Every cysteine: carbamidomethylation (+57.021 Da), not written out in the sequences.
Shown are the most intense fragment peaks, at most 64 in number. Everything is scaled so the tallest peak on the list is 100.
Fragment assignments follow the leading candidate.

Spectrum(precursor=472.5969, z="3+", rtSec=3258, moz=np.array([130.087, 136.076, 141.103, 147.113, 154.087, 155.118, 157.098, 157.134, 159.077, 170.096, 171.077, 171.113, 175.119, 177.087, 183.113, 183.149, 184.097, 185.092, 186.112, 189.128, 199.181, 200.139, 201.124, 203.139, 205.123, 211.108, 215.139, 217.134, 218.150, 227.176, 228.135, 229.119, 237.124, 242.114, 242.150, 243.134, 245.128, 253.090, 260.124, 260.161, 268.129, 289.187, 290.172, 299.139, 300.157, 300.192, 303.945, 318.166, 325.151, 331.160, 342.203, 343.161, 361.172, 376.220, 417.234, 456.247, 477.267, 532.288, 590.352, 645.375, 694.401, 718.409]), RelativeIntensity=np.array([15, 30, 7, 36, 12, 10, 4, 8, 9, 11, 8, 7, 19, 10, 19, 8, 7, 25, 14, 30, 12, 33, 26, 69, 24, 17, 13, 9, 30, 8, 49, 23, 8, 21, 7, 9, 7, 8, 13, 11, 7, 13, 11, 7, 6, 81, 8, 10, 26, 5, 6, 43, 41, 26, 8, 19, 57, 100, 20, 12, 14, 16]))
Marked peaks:
* 147.113 = y1
* 218.150 = y2
* 289.187 = y3
* 376.220 = y4
* 477.267 = y5
* 590.352 = y6
* 718.409 = y8
* 228.135 = b2
* 343.161 = b3
* 456.247 = b4
* 130.087 = y1-NH3
* 201.124 = y2-NH3
* 211.108 = b2-NH3
* 325.151 = b3-H2O
* 200.139 = a2
* 242.114 = int TSA-H2O
* 242.150 = int GAI
* 260.124 = int TSA
* 300.157 = int LEG
* 331.160 = int TSAA
* 342.203 = int LDL
Proposed sequence: NLDLLEGAITSAAK
Posterior probability: 99%
PTMs: none; Theoretical neutral mass: 1414.7668 Da; Mass error: +1.5 ppm; Matched intensity: 40%; Organism: Equus caballus; Neutral mass: 1414.769 Da; Order taken from the database: N1-L2, L5-E6, G7-A8

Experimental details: Sample from Equus caballus. The sample: material: synovial fluid; health: osteochondrosis; extract: ProteoMiner low-abundance protein enrichment, on-bead tryptic digest. The peptides come from proteins digested with trypsin. Which instrument? Q Exactive.